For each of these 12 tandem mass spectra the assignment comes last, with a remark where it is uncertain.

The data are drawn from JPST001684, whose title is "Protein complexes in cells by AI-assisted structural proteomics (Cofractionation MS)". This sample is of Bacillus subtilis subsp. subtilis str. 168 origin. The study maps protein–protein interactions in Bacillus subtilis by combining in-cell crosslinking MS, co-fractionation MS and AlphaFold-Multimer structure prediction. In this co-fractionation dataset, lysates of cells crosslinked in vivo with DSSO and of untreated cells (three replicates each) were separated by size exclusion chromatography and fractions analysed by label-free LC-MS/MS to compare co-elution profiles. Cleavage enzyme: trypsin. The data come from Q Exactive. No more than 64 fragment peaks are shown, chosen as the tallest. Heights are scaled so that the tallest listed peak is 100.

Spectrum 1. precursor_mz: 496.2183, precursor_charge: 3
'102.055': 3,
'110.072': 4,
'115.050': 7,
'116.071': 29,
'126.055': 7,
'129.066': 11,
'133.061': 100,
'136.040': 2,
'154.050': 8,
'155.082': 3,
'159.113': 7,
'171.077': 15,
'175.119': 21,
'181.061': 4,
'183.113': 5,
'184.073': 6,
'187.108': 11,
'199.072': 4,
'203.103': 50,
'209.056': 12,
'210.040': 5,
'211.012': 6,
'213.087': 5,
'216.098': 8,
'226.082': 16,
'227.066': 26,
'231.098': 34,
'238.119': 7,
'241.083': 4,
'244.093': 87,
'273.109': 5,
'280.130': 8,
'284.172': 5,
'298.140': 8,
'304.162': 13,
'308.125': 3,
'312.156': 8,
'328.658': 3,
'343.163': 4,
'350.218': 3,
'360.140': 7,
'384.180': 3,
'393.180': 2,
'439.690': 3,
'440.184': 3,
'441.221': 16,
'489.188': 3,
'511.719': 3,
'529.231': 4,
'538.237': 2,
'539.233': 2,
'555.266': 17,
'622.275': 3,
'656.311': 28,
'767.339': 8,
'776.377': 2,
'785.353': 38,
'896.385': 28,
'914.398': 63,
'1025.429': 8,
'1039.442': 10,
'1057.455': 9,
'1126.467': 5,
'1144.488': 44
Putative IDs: {"DQVSE(me)EETNHER": "90%"}
Chemical formula: C58H91N19O27; Error: -0.1 ppm; Matched intensity: 66%; From protein: Elongation factor Ts (tsf, P80700); Order not fixed by the main ion series: D1-Q2
Identified fragments: 175.119 y_1; 304.162 y_2; 441.221 y_3; 555.266 y_4; 656.311 y_5; 328.658 y_5++; 785.353 y_6; 393.180 y_6++; 914.398 y_7; 1057.455 y_8; 529.231 y_8++; 1144.488 y_9; 622.275 y_10++; 244.093 b_2; 343.163 b_3; 538.237 y_4-NH3; 767.339 y_6-H2O; 896.385 y_7-H2O; 1039.442 y_8-H2O; 1126.467 y_9-H2O; 226.082 b_2-H2O; 227.066 b_2-NH3; 216.098 a_2; 159.113 int. VS-CO; 187.108 int. VS; 203.103 int. SE(me)-CO; 213.087 int. SE(me)-H2O; 231.098 int. SE(me); 273.109 int. E(me)E; 360.140 int. SE(me)E; 102.055 imm(E); 110.072 imm(H)

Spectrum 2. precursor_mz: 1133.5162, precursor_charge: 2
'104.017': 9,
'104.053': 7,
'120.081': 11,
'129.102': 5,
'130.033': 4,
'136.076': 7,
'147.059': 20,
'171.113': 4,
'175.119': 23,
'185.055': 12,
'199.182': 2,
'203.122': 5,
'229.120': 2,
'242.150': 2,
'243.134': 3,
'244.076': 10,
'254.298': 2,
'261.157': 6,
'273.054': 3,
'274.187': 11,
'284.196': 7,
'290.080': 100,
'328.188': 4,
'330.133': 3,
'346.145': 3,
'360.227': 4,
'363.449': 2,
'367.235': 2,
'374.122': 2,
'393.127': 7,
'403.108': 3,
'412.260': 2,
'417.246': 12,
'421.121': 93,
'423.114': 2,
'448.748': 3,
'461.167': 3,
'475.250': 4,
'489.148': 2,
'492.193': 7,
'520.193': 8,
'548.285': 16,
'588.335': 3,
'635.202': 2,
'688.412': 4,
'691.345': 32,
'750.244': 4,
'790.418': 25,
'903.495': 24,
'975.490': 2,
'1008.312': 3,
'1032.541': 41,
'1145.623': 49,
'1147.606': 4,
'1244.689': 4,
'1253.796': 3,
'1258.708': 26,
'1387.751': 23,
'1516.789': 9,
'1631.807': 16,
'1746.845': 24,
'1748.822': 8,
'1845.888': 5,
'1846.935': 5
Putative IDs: {"C[+71.0371]DMVDDEELLELVE[+14.0157]ME[+14.0157]VR": "40%"}
Identified fragments: 175.119 y_1; 274.187 y_2; 417.246 y_3; 548.285 y_4; 691.345 y_5; 790.418 y_6; 903.495 y_7; 1032.541 y_8; 1145.623 y_9; 1258.708 y_10; 1387.751 y_11; 1516.789 y_12; 1631.807 y_13; 1746.845 y_14; 290.080 b_2; 421.121 b_3; 520.193 b_4; 750.244 b_6; 403.108 b_3-H2O; 147.059 a_1; 393.127 a_3; 492.193 a_4; 243.134 int. EL; 346.145 int. DMV; 374.122 int. DEE; 461.167 int. DMVD; 489.148 int. DDEE; 104.053 imm(M)

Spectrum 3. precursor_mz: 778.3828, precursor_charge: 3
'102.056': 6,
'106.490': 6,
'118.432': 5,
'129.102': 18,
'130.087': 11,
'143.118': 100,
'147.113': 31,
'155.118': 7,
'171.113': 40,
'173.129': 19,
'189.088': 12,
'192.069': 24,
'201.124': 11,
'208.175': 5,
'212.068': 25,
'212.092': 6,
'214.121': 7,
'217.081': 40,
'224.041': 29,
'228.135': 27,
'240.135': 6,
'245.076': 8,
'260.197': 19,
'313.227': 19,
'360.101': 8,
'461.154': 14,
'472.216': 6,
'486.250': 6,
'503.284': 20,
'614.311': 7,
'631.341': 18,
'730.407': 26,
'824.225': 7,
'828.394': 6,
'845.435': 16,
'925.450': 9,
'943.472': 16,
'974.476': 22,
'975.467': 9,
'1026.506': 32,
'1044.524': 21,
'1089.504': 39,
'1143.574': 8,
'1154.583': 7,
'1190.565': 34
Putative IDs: {"GLGIE(me)KDDTTVTDEDVQNELK": "45%", "GLGIEKD(me)DTTVTDEDVQNELK": "20%", "GLGIEKDD(me)TTVTDEDVQNELK": "20%"}
From protein: Trigger factor (tig, P80698)
Identified fragments (best match): 147.113 y_1; 260.197 y_2; 503.284 y_4; 631.341 y_5; 730.407 y_6; 845.435 y_7; 974.476 y_8; 1089.504 y_9; 1190.565 y_10; 925.450 y_16++; 171.113 b_2; 228.135 b_3; 943.472 b_9; 1044.524 b_10; 1143.574 b_11; 129.102 y_1-H2O; 130.087 y_1-NH3; 486.250 y_4-NH3; 614.311 y_5-NH3; 1026.506 b_10-H2O; 143.118 a_2; 173.129 int. TV-CO; 189.088 int. DT-CO; 201.124 int. TV; 217.081 int. DT; 245.076 int. DE; 360.101 int. DED; 461.154 int. TDED; 102.056 imm(E)

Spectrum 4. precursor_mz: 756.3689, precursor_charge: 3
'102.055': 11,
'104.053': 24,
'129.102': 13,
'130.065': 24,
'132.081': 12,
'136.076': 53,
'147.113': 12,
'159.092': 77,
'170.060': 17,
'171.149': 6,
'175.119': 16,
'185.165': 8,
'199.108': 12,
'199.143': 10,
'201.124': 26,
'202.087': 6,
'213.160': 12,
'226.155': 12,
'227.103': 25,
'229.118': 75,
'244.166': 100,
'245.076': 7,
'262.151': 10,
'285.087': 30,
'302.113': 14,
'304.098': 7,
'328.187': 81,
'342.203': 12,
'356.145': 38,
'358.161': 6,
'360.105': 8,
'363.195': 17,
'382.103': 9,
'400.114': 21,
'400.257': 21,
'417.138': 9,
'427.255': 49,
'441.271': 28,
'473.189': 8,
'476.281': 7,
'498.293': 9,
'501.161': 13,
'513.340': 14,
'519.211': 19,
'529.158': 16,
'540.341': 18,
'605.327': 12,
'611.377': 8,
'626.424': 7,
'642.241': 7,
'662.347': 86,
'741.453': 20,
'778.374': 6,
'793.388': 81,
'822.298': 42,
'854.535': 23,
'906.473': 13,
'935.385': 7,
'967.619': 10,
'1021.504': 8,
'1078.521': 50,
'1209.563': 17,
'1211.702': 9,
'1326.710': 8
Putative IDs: unassigned

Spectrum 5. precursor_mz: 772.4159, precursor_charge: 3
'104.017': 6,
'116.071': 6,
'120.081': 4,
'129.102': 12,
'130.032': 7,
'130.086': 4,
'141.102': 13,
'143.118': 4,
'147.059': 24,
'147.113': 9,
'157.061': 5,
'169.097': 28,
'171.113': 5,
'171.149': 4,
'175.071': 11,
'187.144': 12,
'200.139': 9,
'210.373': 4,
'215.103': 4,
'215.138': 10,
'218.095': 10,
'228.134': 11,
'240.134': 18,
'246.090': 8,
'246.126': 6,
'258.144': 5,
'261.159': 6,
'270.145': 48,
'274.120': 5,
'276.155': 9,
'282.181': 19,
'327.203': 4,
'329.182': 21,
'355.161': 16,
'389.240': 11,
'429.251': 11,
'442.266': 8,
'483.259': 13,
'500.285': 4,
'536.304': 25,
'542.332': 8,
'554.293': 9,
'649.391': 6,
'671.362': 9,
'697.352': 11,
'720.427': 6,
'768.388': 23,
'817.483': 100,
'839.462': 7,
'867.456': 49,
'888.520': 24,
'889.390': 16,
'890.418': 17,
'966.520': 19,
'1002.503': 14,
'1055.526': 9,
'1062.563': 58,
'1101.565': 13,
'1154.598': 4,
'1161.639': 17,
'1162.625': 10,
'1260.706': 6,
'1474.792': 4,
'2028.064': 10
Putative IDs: {"SSIPAADKAE[+14.0157]AVVC[+71.0371]APALFLEK": "35%"}
Identified fragments: 147.113 y_1; 276.155 y_2; 389.240 y_3; 536.304 y_4; 649.391 y_5; 720.427 y_6; 817.483 y_7; 888.520 y_8; 1062.563 y_9; 1161.639 y_10; 1260.706 y_11; 1474.792 y_13; 2028.064 y_19; 175.071 b_2; 1055.526 b_11; 1154.598 b_12; 129.102 y_1-H2O; 130.086 y_1-NH3; 258.144 y_2-H2O; 157.061 b_2-H2O; 270.145 b_3-H2O; 141.102 int. PA-CO; 143.118 int. AV-CO; 169.097 int. PA; 171.113 int. AV; 200.139 int. KA; 215.103 int. AE[+14.0157]; 218.095 int. C[+71.0371]A-CO; 240.134 int. PAA; 246.090 int. C[+71.0371]A; 246.126 int. VC[+71.0371]-CO; 261.159 int. LF; 274.120 int. VC[+71.0371]; 282.181 int. IPA; 355.161 int. PAAD; 429.251 int. PALF; 483.259 int. PAADK; 542.332 int. PALFL; 554.293 int. PAADKA; 120.081 imm(F)

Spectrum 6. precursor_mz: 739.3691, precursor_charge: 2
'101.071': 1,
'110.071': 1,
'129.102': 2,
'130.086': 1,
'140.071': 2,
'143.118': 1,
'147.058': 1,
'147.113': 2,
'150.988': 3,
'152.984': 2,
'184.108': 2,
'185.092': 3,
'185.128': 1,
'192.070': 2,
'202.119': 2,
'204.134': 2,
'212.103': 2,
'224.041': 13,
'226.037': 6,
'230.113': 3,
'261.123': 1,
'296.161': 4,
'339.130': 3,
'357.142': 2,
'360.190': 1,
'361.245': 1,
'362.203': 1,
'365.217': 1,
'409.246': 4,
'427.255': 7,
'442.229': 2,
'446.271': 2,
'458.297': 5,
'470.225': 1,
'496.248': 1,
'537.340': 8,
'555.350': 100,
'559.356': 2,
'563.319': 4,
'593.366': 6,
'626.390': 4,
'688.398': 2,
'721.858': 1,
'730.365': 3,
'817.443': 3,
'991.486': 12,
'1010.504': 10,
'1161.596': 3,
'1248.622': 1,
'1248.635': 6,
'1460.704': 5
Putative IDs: {"QTSGIC[+71.0371]EELRE[+14.0157]K": "25%", "QTSGIC[+71.0371]EELR[+14.0157]EK": "15%"}
Identified fragments (best match): 147.113 y_1; 446.271 y_3; 559.356 y_4; 688.398 y_5; 817.443 y_6; 991.486 y_7; 496.248 y_7++; 1161.596 y_9; 1248.622 y_10; 230.113 b_2; 129.102 y_1-H2O; 130.086 y_1-NH3; 212.103 b_2-H2O; 357.142 b_4-NH3; 470.225 b_5-NH3; 101.071 a_1; 202.119 a_2; 730.365 precursor-H2O++

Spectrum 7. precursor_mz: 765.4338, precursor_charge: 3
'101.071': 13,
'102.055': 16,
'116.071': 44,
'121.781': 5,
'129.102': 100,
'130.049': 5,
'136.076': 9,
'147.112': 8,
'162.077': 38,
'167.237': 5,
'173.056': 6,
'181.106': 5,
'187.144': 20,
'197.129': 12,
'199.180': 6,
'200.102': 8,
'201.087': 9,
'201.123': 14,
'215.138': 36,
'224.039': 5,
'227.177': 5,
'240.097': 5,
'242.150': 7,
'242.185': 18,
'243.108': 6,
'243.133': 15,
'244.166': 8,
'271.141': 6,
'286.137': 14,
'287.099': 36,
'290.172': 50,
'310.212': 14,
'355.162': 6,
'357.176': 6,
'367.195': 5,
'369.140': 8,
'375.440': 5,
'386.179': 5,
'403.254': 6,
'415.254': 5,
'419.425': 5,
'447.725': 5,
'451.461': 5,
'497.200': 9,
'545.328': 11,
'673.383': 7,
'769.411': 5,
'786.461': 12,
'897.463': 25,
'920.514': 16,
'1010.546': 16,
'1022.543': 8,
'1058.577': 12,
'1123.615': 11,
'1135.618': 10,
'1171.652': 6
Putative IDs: {"ITLSPEGAQLLLEE(me)IQAALKE(me)": "45%", "ITLSPEGAQLLLE(me)EIQAALKE(me)": "40%"}
From protein: Putative transition state regulator Abh (abh, P39758)
Identified fragments (best match): 162.077 y_1; 290.172 y_2; 403.254 y_3; 545.328 y_5; 673.383 y_6; 786.461 y_7; 1058.577 y_9; 1171.652 y_10; 215.138 b_2; 415.254 b_4; 769.411 b_8; 897.463 b_9; 1010.546 b_10; 1123.615 b_11; 197.129 b_2-H2O; 310.212 b_3-H2O; 187.144 a_2; 271.141 int. QAA; 355.162 int. PEGA; 101.071 imm(Q); 102.055 imm(E)

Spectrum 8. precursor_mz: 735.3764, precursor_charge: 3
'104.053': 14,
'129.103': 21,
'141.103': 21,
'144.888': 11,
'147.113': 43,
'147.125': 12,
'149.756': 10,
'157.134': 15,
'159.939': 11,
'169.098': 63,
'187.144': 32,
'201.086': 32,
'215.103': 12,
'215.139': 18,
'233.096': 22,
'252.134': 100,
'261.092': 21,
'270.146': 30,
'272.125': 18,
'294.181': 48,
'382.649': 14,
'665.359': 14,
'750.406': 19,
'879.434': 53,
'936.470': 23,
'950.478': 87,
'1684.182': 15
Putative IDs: {"MENGIVDLPATLAEALE(me)EFK": "15%", "MENGIVDLPATLAEALEE(me)FK": "15%"}
Identified fragments (best match): 147.113 y_1; 294.181 y_2; 750.406 y_6; 879.434 y_7; 950.478 y_8; 261.092 b_2; 129.103 y_1-H2O; 233.096 a_2; 252.134 int. PAT-H2O; 270.146 int. PAT; 272.125 int. AEA; 104.053 imm(M)

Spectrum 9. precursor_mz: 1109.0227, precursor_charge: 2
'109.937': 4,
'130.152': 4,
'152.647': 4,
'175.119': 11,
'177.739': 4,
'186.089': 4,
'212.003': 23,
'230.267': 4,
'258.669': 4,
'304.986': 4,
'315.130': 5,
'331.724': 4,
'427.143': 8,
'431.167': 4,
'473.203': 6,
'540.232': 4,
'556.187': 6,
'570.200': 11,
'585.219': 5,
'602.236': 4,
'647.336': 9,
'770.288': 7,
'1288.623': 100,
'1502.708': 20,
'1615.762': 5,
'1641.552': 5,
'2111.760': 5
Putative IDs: {"ASENAEIDVPQAMVDTE(me)LDR": "25%", "ASENAEIDVPQAMVDTELD(me)R": "10%"}
Identified fragments (best match): 175.119 y_1; 647.336 y_5; 1288.623 y_11; 1502.708 y_13; 473.203 b_5; 602.236 b_6; 585.219 b_6-NH3; 186.089 int. NA; 315.130 int. ENA

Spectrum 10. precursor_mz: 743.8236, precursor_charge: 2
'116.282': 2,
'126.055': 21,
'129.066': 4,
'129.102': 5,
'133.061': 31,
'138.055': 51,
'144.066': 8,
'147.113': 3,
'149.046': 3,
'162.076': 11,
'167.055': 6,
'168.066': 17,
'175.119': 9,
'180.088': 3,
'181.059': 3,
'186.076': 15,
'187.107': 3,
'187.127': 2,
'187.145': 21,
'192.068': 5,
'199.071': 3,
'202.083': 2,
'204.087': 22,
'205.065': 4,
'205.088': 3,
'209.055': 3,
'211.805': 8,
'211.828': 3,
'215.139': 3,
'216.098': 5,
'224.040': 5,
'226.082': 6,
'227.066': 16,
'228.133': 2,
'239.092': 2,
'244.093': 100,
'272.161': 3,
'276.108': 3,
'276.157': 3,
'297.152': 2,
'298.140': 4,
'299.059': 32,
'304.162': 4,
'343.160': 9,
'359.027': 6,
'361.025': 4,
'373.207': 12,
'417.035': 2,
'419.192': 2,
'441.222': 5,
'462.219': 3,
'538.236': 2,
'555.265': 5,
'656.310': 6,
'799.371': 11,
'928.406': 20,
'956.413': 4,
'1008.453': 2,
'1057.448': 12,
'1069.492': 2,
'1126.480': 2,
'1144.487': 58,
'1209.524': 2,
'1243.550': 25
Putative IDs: {"DQVSEEE(me)TNHER": "90%"}
Chemical formula: C58H91N19O27; Error: -0.4 ppm; Matched intensity: 46%; From protein: Elongation factor Ts (tsf, P80700); Order not fixed by the main ion series: D1-Q2
Identified fragments: 175.119 y_1; 304.162 y_2; 441.222 y_3; 555.265 y_4; 656.310 y_5; 799.371 y_6; 928.406 y_7; 1057.448 y_8; 1144.487 y_9; 1243.550 y_10; 244.093 b_2; 343.160 b_3; 538.236 y_4-NH3; 1126.480 y_9-H2O; 226.082 b_2-H2O; 227.066 b_2-NH3; 216.098 a_2; 187.107 int. VS; 228.133 int. QV

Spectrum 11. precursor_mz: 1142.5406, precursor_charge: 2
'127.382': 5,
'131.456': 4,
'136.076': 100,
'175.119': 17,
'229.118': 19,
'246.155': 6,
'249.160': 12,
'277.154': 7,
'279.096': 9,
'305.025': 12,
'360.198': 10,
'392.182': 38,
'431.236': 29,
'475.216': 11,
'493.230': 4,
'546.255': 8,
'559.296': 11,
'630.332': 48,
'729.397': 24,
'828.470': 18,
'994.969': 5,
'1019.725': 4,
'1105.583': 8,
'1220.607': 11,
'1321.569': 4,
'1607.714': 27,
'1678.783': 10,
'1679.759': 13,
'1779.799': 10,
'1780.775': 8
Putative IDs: none found

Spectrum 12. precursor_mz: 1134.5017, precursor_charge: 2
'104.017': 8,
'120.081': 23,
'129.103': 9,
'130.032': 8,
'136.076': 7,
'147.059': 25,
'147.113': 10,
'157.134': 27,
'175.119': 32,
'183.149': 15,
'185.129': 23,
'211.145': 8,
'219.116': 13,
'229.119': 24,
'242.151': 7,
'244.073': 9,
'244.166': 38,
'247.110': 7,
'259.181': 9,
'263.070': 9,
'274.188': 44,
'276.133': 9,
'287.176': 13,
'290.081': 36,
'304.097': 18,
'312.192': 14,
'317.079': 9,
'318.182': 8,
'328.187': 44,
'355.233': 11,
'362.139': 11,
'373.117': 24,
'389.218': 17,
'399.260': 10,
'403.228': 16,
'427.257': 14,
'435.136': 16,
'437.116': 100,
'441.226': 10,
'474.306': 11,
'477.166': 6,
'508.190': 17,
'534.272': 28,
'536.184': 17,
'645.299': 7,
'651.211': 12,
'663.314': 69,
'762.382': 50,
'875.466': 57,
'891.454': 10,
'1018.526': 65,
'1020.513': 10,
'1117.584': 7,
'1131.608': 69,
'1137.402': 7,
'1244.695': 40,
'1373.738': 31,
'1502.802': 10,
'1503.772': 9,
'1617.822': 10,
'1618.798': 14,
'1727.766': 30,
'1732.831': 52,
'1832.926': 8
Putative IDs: {"C[+71.0371]DM[+15.9949]VDDEELLE[+14.0157]LVEMEVR": "40%"}
Identified fragments: 175.119 y_1; 274.188 y_2; 403.228 y_3; 534.272 y_4; 663.314 y_5; 762.382 y_6; 875.466 y_7; 1018.526 y_8; 1131.608 y_9; 1244.695 y_10; 1373.738 y_11; 1732.831 y_14; 290.081 b_2; 437.116 b_3; 536.184 b_4; 651.211 b_5; 1137.402 b_9; 645.299 y_5-H2O; 373.117 b_3-CH4SO; 147.059 a_1; 508.190 a_4; 219.116 int. M[+15.9949]V-CO; 229.119 int. VE; 247.110 int. M[+15.9949]V; 263.070 int. DM[+15.9949]; 362.139 int. DM[+15.9949]V; 477.166 int. DM[+15.9949]VD